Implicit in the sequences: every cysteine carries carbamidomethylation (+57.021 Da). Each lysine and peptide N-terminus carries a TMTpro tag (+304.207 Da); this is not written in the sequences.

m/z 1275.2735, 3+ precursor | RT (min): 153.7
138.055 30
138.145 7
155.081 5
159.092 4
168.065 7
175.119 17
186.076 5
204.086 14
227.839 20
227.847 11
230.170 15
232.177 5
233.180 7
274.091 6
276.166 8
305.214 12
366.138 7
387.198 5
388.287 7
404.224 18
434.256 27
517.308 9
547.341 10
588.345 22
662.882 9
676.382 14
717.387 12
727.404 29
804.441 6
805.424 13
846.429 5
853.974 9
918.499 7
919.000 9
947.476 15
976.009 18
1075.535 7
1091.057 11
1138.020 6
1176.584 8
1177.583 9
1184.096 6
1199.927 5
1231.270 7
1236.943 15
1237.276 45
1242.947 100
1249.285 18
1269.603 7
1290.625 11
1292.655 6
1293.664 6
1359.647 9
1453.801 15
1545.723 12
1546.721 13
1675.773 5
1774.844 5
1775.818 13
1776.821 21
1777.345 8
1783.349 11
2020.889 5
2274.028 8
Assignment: EIEESKEPGVEDTEWS(+79.97)NTQTEEAIQTR
Certainty: 99%
Modified residues: phosphorylation on S16; Elemental formula: C146[13C]14H254N37[15N]4O64P; Precursor mass error: +0.4 ppm; Matched intensity: 52%; Bond coverage: 23 of 26; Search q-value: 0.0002; From protein: Serine/threonine-protein kinase VRK1 (VRK1, Q99986); Protein positions: 361-387; Taxon: Homo sapiens; Observed mass: 3822.799 Da
Annotation:
ion	m/z
b7^2	727.404
b1	434.256
y5	588.345
y15-H3PO4 13C	1776.821
b12^2	976.009
y3	404.224
y1	175.119
y8	947.476
b7	1453.801
b3	676.382
y13-H3PO4 13C	1546.721
b4	805.424
y15-H3PO4	1775.818
y6	717.387
y13-H3PO4	1545.723
tag ion	305.214
b14^2	1091.057
y11	1290.625
b2	547.341
y4	517.308
b10^2	853.974
y10 13C	1177.583
y12-H3PO4	1359.647
b11^2 13C	919.000
b6^2	662.882
y2	276.166
y10	1176.584
y9	1075.535
precursor-NH3^3	1269.603
b11^2	918.499
b9^2	804.441
b15^2	1184.096
y7	846.429
internal PG	155.081
y3-NH3	387.198
Imm-W	159.092

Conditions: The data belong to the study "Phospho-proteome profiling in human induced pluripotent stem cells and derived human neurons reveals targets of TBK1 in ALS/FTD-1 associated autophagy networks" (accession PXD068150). Sampled organism(s): Homo sapiens. The study identifies TBK1 phosphorylation targets linked to ALS/FTD by comparing isogenic induced pluripotent stem cell lines with different TBK1 genotypes, both as proliferating stem cells and as induced excitatory neurons. Samples were multiplexed with TMTpro 18-plex labels and analysed by phosphoproteomics normalised to protein abundance. Sample details: method: TMTpro 18-plex, Orbitrap HCD MS2. Cleavage enzyme: trypsin. Fragmentation mode: HCD.